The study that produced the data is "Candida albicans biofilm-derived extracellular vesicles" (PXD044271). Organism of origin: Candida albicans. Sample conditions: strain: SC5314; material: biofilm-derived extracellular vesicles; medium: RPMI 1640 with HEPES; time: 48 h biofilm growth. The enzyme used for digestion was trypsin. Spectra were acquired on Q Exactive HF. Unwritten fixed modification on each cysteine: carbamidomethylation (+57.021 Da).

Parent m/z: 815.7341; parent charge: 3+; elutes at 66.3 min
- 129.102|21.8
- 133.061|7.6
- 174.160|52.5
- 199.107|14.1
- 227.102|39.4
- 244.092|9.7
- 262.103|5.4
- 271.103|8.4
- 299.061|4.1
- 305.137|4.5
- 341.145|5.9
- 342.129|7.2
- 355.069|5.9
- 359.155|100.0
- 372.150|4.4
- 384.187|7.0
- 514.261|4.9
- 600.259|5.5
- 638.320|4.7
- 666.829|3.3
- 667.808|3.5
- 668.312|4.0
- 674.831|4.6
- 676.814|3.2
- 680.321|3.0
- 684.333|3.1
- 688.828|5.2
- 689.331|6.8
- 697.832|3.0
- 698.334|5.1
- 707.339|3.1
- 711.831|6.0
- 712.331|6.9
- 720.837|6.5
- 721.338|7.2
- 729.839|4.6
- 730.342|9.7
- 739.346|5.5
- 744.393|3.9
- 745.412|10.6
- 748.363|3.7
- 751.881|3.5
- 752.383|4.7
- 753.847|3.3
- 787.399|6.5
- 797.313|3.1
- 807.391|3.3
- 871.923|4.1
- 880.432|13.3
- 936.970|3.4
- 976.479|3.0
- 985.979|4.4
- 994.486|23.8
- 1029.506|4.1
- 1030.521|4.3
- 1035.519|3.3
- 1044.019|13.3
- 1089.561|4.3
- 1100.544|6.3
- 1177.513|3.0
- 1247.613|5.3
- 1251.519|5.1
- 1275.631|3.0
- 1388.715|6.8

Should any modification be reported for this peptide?
No, there is none to report.

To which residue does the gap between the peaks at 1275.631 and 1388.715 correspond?
gap=113.084; residue=leucine or isoleucine (L/I); residue mass=113.084

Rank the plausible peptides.
VDGKNPHDIIDAINAGEIDVPEN, 99%

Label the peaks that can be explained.
133.061	y1
262.103	y2
359.155	y3
514.261	b5
976.479	b9
1089.561	b10
1275.631	b12
638.320	b12++
1388.715	b13
751.881	b14++
787.399	b15++
880.432	b17++
936.970	b18++
994.486	b19++
1044.019	b20++
244.092	y2-H2O
341.145	y3-H2O
342.129	y3-NH3
807.391	b16-NH3++
871.923	b17-NH3++
985.979	b19-NH3++
199.107	int. PE-CO
227.102	int. PE
372.150	int. NAGE
752.383	b14++ 13C

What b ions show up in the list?
b5, b9, b10, b12, b13, b14, b15, b17, b18, b19 and b20.

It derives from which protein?
Large ribosomal subunit protein uL11 (RPL12, Q5AJF7), residues 143 to 165.